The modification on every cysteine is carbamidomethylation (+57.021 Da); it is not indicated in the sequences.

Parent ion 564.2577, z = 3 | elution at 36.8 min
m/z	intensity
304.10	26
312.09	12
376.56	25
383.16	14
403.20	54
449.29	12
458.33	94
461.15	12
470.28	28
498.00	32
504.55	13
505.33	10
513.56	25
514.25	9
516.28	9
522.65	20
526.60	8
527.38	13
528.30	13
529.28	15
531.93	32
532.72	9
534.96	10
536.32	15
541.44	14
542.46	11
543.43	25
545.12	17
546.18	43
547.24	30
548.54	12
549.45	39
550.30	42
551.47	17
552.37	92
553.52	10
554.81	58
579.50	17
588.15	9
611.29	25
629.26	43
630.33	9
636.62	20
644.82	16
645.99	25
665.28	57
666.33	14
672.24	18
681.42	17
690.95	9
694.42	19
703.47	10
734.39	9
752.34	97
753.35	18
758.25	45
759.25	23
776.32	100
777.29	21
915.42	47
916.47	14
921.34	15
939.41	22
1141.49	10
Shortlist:
  EAEADLFYSDFVER, very high, 99%
PTMs: none
Error: -0.6 ppm
Bonds covered: 10 of 13
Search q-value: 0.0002
Precursor neutral mass: 1689.751 Da
Order taken from the database: E1-E3, E13-R14
Ion assignments: 776.32 = b7, 752.34 = y6, 458.33 = y7^2+, 665.28 = y5, 403.20 = y3, 915.42 = y7, 629.26 = b6, 550.30 = y4, 531.93 = y8^2+, 470.28 = b8^2+, 304.10 = y2, 611.29 = b6-H2O, 645.99 = y10^2+, 939.41 = b8, 777.29 = b7 13C, 694.42 = b12^2+, 753.35 = y6 13C, 551.47 = y4 13C, 681.42 = y11^2+, 644.82 = b11^2+, 921.34 = b8-H2O, 666.33 = y5 13C, 383.16 = b4-H2O, 916.47 = y7 13C, 461.15 = b8-H2O^2+, 312.09 = b3-H2O, 1141.49 = b10, 630.33 = b6 13C, 516.28 = b5

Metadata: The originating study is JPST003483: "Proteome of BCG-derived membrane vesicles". Species of origin: Mycobacterium tuberculosis variant bovis BCG. Sample details: strain: BCG; material: membrane vesicles; extract: SDS-PAGE in-gel tryptic digest. The digest was prepared with trypsin. MS instrument: LTQ Orbitrap Velos Pro. Fragment tolerance: 0.5 m/z.